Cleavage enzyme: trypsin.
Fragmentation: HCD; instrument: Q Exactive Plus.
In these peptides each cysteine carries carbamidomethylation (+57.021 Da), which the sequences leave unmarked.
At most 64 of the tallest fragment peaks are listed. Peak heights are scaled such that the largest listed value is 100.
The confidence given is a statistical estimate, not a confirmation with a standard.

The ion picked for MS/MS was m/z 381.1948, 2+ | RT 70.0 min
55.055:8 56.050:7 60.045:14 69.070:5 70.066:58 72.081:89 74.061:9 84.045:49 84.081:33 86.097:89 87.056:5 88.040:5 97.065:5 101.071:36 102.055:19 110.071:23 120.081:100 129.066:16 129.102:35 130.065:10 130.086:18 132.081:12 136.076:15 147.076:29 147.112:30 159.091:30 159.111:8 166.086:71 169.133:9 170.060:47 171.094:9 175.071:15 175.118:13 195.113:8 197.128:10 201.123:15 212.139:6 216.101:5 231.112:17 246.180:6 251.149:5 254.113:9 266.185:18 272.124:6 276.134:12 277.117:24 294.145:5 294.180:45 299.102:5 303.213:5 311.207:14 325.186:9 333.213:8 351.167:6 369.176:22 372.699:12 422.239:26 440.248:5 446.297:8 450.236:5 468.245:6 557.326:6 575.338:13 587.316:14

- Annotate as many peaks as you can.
  y1 at 166.086, y2 at 294.145, y5 at 587.316, b2 at 175.071, b3 at 272.124, b4 at 369.176, b5 at 468.245, y2-18 at 276.134, y2-17 at 277.117, b3-18 at 254.113, b4-18 at 351.167, b5-18 at 450.236, a1 at 60.045, a2 at 147.076, a5 at 440.248, internal PPV at 294.180, internal PVQ at 325.186, internal PPVQ at 422.239, imm(P) at 70.066, imm(V) at 72.081, imm(Q-17) at 84.045, imm(Q) at 101.071, imm(F) at 120.081

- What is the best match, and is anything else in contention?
  SSPPVQF [95%]